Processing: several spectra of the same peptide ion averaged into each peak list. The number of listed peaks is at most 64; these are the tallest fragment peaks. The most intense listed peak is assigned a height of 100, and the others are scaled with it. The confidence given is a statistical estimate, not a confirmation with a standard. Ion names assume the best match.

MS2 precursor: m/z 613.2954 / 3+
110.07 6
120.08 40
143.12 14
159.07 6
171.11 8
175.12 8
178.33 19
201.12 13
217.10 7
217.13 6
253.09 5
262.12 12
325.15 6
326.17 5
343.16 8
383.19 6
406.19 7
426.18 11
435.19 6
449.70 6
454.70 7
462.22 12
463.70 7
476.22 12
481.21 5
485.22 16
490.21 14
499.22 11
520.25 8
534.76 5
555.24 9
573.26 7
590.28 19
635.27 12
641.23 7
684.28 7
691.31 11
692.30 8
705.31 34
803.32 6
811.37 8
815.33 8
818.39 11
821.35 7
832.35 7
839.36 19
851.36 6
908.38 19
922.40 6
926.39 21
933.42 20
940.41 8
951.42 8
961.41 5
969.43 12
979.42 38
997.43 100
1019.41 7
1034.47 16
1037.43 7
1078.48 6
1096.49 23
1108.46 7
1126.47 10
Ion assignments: 175.12 [y1] | 462.22 [y4] | 590.28 [y5] | 705.31 [y6] | 818.39 [y7] | 933.42 [y8] | 1034.47 [y9] | 262.12 [b2] | 691.31 [b6] | 120.08 [imm F]
ID: FNPFANITDIDQSAER [very high, 99%]
Modified residues: none
Molecular formula: C80H120N22O28
Matched intensity: 23%
Protein match: Protein TraC (traC, P18004)
Residues whose order the peaks leave open: F1-N2, P3-N6, S13-E15

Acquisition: In terms of species, the sample is from Escherichia coli. Fragmentation method: HCD.